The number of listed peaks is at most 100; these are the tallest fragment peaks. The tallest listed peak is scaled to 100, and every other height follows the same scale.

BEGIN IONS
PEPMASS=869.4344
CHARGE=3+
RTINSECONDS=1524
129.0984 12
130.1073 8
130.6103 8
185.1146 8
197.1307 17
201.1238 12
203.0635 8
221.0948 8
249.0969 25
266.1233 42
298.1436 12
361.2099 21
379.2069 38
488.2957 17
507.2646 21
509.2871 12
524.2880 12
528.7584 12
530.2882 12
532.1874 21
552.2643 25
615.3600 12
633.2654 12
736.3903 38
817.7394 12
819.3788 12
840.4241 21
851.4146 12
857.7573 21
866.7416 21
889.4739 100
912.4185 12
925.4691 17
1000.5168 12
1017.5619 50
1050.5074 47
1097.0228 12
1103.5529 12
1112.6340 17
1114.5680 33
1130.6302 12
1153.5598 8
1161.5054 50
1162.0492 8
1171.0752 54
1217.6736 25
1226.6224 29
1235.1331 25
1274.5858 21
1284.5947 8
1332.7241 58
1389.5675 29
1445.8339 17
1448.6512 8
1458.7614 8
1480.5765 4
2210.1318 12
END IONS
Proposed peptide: HQIQSYTC(+71.04)EIDSLKGTNESLLR (confident)
Chemical formula: C110H180N32O39S
Calculated monoisotopic mass: 2605.2806 Da
Error: +0.3 ppm
Share of listed intensity explained: 58%
Bonds covered: 11 of 21
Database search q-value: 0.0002
Observed mass: 2605.281 Da
Assignments:
201.1238	internal-SL
203.0635	internal-DS
249.0969	b2-NH3+
266.1233	b2+
379.2069	b3+
507.2646	b4+
509.2871	y9++
889.4739	y8+
925.4691	y16++
1017.5619	y9+
1050.5074	y18++
1112.6340	y10-H2O+
1114.5680	y19++
1130.6302	y10+
1161.5054	b9+
1171.0752	y20++
1217.6736	y11+
1226.6224	y21-NH3++
1235.1331	y21++
1274.5858	b10+
1332.7241	y12+

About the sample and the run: The analysed material came from Dicentrarchus labrax. The sample: run type: pooled QC. The protease used was trypsin. The instrument used was TripleTOF 5600.